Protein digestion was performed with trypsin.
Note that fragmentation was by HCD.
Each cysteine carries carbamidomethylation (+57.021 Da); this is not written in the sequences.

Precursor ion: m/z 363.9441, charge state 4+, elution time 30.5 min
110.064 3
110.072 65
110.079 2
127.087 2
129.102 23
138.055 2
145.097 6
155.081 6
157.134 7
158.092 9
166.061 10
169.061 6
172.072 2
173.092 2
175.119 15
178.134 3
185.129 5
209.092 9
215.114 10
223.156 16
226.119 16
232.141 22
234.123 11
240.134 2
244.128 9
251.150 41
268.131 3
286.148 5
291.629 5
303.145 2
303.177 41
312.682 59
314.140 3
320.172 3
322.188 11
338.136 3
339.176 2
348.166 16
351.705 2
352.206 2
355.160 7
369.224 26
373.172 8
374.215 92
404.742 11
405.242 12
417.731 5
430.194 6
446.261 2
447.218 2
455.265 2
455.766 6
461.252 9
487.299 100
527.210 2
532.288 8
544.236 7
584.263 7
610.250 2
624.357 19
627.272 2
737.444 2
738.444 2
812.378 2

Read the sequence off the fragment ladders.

A precursor at m/z 363.9441 with charge 4+ means a neutral mass of 1451.747 Da.

The y ladder begins at 19.018 (water plus a proton) and is read from the C-terminus:
y1 175.119: +156.101 = R
y2 232.141: +57.022 = G
y3 303.177: +71.036 = A
y4 374.215: +71.038 = A
y5 487.299: +113.084 = L/I
y6 624.357: +137.058 = H
y7 737.444: +113.087 = L/I
Remainder from the last y ion to MH+: 715.31 = a gap, not read here

b fragments, read from the N-terminus, starting with one proton (1.007):
b2 244.128: +243.121 = a gap that fits D + K, or G + W, or R + S (order open)
b3 373.172: +129.044 = E
b4 430.194: +57.022 = G
b5 544.236: +114.042 = N

Between the cleavages of b 544.236 and y 737.444, by the precursor mass: 172.08 = a gap that fits A + T (order open)

Result: [243.121]EGN[172.08]LHLAAGR, incomplete where a mass is shown. Mass does not tell L from I, so L stands for either.

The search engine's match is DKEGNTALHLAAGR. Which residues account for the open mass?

Gap 243.121 -> DK (243.122)
Gap 172.08 -> TA (172.085)
Total: 1451.748 Da calculated, 1451.747 Da from the precursor.

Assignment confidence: 0.98
What each peak is: 175.119 = y1 +R | 232.141 = y2 +G | 303.177 = y3 +A | 374.215 = y4 +A | 487.299 = y5 +L | 624.357 = y6 +H | 312.682 = y6²⁺ | 737.444 = y7 +L | 369.224 = y7²⁺ | 404.742 = y8²⁺ +A | 455.265 = y9²⁺ +T | 244.128 = b2 +DK | 373.172 = b3 +E | 430.194 = b4 +G | 544.236 = b5 +N | 158.092 = y1-NH3 | 215.114 = y2-NH3 | 286.148 = y3-NH3 | 446.261 = y9-H2O²⁺ | 532.288 = y11-NH3²⁺ | 226.119 = b2-H2O | 355.160 = b3-H2O | 527.210 = b5-NH3 | 627.272 = b6-H2O | 314.140 = b6-H2O²⁺ | 812.378 = b8-NH3 | 145.097 = internal-TA-CO | 155.081 = internal-TA-H2O | 157.134 = internal-AL-CO | 172.072 = internal-GN | 173.092 = internal-TA | 185.129 = internal-AL | 223.156 = internal-LH-CO | 251.150 = internal-LH | 322.188 = internal-ALH | 110.072 = imm(H) | 405.242 = y8²⁺ M+1